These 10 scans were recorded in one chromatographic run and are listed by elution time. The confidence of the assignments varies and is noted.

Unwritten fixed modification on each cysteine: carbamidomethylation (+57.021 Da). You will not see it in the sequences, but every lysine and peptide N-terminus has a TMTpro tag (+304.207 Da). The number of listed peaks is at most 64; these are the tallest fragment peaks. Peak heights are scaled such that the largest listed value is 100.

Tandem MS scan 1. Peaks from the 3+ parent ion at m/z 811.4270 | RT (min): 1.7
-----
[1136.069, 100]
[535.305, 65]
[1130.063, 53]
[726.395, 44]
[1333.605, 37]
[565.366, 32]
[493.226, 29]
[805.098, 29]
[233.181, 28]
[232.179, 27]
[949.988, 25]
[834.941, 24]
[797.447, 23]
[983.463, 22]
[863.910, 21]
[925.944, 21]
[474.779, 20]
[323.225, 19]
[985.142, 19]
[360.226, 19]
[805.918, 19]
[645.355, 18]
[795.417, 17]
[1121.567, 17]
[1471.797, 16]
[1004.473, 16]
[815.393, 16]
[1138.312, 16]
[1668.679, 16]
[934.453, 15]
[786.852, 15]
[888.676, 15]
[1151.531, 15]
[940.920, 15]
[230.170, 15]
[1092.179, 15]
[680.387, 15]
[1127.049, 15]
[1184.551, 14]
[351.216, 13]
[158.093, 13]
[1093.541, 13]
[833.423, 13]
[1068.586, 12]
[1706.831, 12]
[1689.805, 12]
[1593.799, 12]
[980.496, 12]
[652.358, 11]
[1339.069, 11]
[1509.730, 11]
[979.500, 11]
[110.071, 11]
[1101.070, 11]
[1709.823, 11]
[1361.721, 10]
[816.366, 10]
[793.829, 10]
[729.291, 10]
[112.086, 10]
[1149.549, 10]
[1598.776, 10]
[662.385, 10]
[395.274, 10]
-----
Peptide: TEPNSQEDKN(deam)DGGK [70%]
Ions assigned: 535.305 = b2, 565.366 = y3, 834.941 = y10-H2O++, 925.944 = b11-NH3++, 795.417 = y5, 1471.797 = y8, 934.453 = b11++, 680.387 = y4, 833.423 = b5, 662.385 = y4-H2O

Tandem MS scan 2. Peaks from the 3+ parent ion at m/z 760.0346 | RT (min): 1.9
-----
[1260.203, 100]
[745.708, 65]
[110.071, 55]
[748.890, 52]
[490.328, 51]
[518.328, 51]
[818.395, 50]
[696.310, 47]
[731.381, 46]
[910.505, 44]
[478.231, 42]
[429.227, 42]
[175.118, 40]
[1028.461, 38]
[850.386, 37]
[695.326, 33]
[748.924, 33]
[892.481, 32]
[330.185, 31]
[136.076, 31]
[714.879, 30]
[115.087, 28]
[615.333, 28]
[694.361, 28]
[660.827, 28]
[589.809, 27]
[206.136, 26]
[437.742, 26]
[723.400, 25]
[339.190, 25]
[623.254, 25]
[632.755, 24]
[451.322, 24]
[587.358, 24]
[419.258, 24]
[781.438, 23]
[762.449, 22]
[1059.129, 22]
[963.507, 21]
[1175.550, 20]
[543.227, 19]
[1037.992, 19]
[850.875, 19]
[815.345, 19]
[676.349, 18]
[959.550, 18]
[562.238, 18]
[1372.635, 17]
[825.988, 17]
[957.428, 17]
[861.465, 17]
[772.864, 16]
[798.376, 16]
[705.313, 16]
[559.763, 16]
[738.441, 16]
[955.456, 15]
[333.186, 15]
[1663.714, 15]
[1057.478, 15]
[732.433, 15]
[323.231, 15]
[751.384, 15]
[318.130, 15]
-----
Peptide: NVPN(deam)CGRGYHLNEEGTR [85%]
Ions assigned: 110.071 = H immonium, 490.328 = a2, 518.328 = b2, 818.395 = y7, 478.231 = y8++, 175.118 = y1, 136.076 = Y immonium, 419.258 = b1, 1175.550 = y10, 705.313 = y6, 559.763 = y9++, 955.456 = y8, 333.186 = y3, 1663.714 = y14

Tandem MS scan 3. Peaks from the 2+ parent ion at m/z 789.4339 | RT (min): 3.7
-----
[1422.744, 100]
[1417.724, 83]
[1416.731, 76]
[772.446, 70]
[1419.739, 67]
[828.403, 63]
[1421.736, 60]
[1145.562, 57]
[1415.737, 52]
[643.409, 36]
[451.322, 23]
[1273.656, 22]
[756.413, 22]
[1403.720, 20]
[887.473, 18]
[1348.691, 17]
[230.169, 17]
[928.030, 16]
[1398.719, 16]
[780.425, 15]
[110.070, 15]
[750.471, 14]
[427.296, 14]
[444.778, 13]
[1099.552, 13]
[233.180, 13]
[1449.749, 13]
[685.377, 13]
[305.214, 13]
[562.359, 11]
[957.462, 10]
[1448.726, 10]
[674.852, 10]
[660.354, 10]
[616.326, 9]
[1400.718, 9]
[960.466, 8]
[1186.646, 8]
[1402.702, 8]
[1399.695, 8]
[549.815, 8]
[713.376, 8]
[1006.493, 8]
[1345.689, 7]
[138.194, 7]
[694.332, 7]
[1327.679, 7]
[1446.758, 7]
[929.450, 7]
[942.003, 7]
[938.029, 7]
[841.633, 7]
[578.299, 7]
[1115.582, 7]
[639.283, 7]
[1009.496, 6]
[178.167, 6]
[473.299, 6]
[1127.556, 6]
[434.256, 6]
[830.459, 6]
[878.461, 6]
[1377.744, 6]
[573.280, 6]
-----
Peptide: SAVEDEGLK and a sodium ion in place of a proton (+21.982 Da), position not fixed by the fragments [40%]
Ions assigned: 828.403 = b5, 451.322 = y1, 887.473 = y5, 780.425 = prec-H2O++, 750.471 = y4, 305.214 = cleaved tag, 562.359 = b3, 957.462 = b6, 1186.646 = y8, 929.450 = a6, 1115.582 = y7, 1127.556 = b8

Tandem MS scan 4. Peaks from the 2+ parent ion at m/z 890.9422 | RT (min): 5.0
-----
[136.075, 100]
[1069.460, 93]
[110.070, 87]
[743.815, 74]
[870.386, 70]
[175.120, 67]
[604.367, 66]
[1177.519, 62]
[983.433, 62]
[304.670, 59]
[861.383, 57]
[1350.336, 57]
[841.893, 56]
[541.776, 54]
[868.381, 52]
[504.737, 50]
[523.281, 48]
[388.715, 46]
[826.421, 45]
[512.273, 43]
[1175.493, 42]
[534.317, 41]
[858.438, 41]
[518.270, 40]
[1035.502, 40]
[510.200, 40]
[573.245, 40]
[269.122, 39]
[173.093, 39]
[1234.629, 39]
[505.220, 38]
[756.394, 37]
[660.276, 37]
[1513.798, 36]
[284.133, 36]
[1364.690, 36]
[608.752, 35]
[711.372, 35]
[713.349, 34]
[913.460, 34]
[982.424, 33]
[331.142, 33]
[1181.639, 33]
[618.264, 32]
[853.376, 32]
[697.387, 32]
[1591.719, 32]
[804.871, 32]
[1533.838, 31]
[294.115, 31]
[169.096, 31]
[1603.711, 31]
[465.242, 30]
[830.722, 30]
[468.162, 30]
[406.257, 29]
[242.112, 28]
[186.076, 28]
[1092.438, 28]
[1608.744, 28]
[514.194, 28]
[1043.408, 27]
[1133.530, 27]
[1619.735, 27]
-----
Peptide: ALDMGNEIDTQNR [60%]
Ions assigned: 175.120 = y1, 604.367 = b3, 1177.519 = y10, 518.270 = y4, 1035.502 = b7, 1364.690 = b10

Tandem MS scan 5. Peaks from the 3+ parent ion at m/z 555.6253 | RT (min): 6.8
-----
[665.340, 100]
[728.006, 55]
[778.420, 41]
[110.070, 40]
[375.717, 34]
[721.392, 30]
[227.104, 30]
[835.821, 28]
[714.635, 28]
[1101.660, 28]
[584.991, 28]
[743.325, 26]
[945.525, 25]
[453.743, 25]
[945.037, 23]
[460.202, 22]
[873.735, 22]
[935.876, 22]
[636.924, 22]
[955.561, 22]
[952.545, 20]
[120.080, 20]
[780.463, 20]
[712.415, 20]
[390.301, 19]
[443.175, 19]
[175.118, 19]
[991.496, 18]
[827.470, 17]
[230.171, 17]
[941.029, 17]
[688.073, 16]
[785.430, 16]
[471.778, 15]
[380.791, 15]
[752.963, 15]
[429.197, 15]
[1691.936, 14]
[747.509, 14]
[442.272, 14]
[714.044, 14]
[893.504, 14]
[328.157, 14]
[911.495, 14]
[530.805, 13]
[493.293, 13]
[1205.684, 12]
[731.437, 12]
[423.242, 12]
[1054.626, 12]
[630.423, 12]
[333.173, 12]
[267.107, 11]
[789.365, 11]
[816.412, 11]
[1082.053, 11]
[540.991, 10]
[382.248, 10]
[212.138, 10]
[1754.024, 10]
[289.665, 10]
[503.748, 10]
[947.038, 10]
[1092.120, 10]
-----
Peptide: STGDIAGTVVPETN [75%]
Ions assigned: 665.340 = b4, 778.420 = b5, 460.202 = y4, 443.175 = y4-NH3, 493.293 = b2, 1205.684 = b10, 816.412 = y8

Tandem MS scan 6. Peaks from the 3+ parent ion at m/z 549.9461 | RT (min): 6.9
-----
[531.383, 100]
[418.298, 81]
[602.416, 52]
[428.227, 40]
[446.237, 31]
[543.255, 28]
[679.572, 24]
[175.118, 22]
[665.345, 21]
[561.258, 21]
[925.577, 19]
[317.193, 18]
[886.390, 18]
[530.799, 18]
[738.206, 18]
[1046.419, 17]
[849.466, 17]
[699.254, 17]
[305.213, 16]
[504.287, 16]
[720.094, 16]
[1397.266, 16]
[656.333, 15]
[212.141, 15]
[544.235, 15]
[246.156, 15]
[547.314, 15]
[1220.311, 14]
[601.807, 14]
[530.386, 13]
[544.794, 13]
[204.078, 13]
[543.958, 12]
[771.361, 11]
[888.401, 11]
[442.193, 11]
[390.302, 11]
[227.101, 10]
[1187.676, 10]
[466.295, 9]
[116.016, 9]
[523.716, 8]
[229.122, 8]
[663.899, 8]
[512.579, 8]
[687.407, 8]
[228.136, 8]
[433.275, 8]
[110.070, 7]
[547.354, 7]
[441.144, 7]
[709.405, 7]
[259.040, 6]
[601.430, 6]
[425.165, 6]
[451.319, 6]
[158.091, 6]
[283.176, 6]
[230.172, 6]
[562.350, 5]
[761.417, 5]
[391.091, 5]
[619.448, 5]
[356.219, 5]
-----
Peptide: ILACDDLD(-h2o)EAAR [65%]; or ILACDD(-h2o)LDEAAR [10%]
Positional isomers that this scan does not fully resolve.
Ions assigned for the leading candidate: 531.383 = b2, 418.298 = b1, 602.416 = b3, 428.227 = y4-H2O, 446.237 = y4, 543.255 = y5, 175.118 = y1, 317.193 = y3, 886.390 = y8, 1046.419 = y9, 305.213 = cleaved tag, 656.333 = y6, 246.156 = y2, 771.361 = y7, 390.302 = a1, 523.716 = y9++, 158.091 = y1-NH3, 391.091 = int CDD

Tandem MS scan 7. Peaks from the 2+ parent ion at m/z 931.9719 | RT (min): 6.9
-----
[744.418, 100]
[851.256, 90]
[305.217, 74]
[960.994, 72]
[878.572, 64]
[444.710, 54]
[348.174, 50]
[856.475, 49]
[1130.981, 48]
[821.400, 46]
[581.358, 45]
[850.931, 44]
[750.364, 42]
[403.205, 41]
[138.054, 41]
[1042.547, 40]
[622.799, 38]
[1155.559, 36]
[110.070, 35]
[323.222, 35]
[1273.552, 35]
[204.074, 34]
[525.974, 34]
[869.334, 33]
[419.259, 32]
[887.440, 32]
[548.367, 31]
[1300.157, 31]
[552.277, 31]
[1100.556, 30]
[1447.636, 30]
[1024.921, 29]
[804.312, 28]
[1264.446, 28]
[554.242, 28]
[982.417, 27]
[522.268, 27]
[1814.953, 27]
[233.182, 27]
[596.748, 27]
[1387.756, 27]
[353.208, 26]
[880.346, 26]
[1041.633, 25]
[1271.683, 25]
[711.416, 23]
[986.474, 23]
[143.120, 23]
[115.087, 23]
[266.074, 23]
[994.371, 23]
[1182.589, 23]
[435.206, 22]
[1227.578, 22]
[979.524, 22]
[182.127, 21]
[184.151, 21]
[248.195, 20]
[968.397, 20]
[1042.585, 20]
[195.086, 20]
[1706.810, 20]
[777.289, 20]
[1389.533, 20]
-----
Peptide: NESDAWFEEK [60%]
Ions assigned: 305.217 = cleaved tag, 856.475 = y4, 821.400 = b5, 750.364 = b4, 1042.547 = y5, 419.259 = b1

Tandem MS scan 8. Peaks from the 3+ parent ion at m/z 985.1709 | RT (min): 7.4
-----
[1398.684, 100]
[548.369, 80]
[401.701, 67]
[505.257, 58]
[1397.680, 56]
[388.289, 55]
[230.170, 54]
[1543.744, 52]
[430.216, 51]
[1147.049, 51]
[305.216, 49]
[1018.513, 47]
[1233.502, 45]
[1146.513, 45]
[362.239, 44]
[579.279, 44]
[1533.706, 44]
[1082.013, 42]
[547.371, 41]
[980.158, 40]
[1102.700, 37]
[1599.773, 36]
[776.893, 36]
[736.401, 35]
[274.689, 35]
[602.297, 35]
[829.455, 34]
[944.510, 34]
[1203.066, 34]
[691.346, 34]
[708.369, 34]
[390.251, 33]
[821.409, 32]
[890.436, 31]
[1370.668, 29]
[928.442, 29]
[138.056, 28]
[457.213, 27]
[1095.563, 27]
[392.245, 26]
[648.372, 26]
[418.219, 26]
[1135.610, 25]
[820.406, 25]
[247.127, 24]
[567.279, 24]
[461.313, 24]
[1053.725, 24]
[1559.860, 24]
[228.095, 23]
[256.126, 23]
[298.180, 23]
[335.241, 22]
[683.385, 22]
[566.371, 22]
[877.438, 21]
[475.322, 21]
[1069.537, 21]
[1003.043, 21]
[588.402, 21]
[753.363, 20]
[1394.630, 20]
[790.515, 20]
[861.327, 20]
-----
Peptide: unassigned

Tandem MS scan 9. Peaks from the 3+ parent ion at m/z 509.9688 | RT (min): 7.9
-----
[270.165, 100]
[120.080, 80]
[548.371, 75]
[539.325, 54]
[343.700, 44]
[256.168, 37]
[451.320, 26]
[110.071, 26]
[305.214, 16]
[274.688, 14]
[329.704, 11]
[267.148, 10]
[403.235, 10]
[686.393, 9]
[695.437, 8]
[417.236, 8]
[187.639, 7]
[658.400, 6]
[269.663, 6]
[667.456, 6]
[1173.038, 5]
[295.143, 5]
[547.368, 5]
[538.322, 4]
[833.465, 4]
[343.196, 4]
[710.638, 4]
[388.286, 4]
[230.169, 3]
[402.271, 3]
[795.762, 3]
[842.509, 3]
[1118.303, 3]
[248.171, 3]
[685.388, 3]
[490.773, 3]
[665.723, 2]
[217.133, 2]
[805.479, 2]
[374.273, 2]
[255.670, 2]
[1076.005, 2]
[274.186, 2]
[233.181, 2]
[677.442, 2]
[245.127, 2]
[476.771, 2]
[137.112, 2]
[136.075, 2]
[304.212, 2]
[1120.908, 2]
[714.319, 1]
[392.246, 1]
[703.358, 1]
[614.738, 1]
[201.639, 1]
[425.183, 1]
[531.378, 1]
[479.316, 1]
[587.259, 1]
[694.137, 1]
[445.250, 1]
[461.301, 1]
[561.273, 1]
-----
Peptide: PHFFFPK [98%]
Ions assigned: 270.165 = b2++, 120.080 = F immonium, 548.371 = y2, 539.325 = b2, 343.700 = b3++, 451.320 = y1, 110.071 = H immonium, 305.214 = cleaved tag, 274.688 = y2++, 267.148 = int FF-CO, 686.393 = b3, 695.437 = y3, 417.236 = b4++, 658.400 = a3, 295.143 = int FF, 833.465 = b4, 402.271 = b1, 842.509 = y4, 490.773 = b5++, 217.133 = int FP-CO, 374.273 = a1, 245.127 = int FP

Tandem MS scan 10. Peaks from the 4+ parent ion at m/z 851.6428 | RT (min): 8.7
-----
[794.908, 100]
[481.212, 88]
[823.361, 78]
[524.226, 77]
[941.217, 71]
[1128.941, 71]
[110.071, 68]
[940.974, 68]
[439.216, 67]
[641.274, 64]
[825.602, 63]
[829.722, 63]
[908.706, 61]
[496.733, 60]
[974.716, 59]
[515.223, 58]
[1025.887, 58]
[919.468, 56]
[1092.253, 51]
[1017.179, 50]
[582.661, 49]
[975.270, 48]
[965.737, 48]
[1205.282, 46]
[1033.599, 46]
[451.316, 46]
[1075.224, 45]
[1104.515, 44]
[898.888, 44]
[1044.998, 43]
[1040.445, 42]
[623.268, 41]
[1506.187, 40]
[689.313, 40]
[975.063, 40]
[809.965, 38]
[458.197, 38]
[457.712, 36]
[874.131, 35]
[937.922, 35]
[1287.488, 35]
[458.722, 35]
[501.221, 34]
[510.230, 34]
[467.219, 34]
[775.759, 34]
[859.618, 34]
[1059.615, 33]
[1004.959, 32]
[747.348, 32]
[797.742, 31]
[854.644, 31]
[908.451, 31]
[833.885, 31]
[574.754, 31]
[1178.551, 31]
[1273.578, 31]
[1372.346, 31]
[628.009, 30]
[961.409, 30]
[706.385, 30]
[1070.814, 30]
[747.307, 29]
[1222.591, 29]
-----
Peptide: DCQDHSFSIVIETVQCADDRDAVCTR via the M+2 peak [80%]
Ions assigned: 823.361 = b4, 524.226 = b6++, 110.071 = H immonium, 439.216 = y7++, 641.274 = b8++, 496.733 = y8++, 515.223 = b6-H2O++, 1104.515 = y19++, 689.313 = b9-NH3++, 458.197 = int ADDR, 747.348 = b10++

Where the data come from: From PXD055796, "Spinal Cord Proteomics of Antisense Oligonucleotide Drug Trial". Derived from Homo sapiens. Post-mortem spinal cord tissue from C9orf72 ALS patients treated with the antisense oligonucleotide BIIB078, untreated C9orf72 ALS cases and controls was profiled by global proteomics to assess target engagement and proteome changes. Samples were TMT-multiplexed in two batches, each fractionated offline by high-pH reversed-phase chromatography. Proteolysis was carried out with trypsin. Run on Orbitrap Astral, fragmented with HCD.